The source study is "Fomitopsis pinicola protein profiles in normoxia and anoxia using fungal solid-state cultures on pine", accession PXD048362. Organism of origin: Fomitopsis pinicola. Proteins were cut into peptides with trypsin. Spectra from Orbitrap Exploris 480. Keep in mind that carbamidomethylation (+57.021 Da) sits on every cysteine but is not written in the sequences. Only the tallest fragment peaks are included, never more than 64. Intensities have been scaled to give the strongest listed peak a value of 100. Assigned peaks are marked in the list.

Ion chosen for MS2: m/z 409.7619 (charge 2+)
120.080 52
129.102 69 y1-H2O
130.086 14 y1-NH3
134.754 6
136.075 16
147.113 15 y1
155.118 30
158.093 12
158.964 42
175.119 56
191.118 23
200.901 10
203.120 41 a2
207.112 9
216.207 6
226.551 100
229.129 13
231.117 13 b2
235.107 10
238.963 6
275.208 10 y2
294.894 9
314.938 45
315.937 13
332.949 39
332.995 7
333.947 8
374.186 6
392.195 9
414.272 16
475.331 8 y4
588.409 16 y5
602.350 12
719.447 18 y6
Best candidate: VMLSLKK
Conf.: firm
Not ruled out: n/a
Modifications: none
Molecular formula: C37H71N9O9S
Calculated mass: 817.5095 Da
Matched intensity: 27%
Stretches of unproven order: S4-L5